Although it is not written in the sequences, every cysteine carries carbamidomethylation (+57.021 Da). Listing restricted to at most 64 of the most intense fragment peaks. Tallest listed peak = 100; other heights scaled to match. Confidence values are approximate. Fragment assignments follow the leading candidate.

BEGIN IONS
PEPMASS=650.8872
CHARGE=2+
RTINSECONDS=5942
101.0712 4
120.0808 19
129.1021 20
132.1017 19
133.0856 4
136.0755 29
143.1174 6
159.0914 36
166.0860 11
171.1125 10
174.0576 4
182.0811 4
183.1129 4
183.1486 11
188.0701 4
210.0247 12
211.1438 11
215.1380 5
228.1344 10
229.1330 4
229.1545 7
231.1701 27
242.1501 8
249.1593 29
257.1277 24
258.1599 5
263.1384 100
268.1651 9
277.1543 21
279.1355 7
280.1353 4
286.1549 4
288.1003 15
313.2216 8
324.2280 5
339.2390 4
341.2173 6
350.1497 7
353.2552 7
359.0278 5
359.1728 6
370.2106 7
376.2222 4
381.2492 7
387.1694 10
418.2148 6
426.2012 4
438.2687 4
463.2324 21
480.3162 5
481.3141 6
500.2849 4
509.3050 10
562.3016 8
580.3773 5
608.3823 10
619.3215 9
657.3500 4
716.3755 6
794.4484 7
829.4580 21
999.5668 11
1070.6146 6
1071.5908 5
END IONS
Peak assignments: y1+ +L 132.1017; y2+ +V 231.1701; b2+ +IY 277.1543; b3+ +W 463.2324; b4+ +V 562.3016; b5+ +G 619.3215; b6+ +P 716.3755; b7+ +I 829.4580; b9+ +IG 999.5668; y4-H2O+ 341.2173; a2+ 249.1593; int. GAV 228.1344; int. IGA 242.1501; int. GPI 268.1651; int. PII 324.2280; int. GPII 381.2492; imm(Y) 136.0755; imm(W) 159.0914
Shortlist:
* IYWVGPIIGAVL 99%
Modifications: none | Elemental formula: C66H101N13O14 | Theoretical neutral mass: 1299.7591 Da | Intensity explained: 39% | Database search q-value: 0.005 | Protein: Aquaporin-4 (AQP4, P55087) | Species: Homo sapiens | Observed mass: 1299.760 Da | Residues the ladder does not order: I1-Y2, I8-G9

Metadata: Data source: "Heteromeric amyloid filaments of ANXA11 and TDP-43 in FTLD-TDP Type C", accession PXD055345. The sample was prepared from Homo sapiens. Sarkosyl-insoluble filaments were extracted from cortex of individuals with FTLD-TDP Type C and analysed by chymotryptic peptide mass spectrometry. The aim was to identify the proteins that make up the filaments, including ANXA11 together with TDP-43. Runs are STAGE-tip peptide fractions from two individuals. Conditions of this sample: material: prefrontal cortex, sarkosyl-insoluble filament extract; clinical group: FTLD-TDP type C; extract: sarkosyl-insoluble, chymotrypsin digest; fraction: 4. Digestion of the proteins employed chymotrypsin. Tandem mass spectra were obtained on Q Exactive Plus by means of HCD fragmentation.